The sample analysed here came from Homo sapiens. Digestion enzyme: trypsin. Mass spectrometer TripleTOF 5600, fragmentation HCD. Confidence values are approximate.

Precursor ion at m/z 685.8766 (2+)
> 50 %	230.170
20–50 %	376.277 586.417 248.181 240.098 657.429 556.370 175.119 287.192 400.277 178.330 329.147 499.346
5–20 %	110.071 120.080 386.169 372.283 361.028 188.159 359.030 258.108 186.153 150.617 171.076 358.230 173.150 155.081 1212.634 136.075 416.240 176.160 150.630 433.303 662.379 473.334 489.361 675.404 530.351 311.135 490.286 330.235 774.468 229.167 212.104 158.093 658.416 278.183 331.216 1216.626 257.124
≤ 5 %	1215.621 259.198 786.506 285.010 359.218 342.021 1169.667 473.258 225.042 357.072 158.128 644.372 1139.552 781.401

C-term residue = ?
The residue is lysine (K).

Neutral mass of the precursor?
Result 1369.739 Da; calc: (m/z − 1.00728) × 2.

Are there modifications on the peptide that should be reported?
Yes. Modification(s): acetylation on the N-terminus and a TMT 6/10/11-plex tag on K11.

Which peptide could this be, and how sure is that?
- [Acetyl]-SQAGAQEAPIK[TMT6plex]	0.99

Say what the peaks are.
376.277 y1
489.361 y2
586.417 y3
786.506 y5
258.108 b2
329.147 b3
386.169 b4
240.098 b2-H2O
311.135 b3-H2O
257.124 internal QAG
230.170 intact tag

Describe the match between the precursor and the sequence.
We calculate m/z 685.8775, so the error is -1.3 ppm.

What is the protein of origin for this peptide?
Musculoskeletal embryonic nuclear protein 1 (MUSTN1, Q8IVN3), residues 2 to 12.

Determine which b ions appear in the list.
b2, b3 and b4.

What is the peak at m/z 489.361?
The peak at m/z 489.361 is y2: the last 2 residues (IK), charge 1+.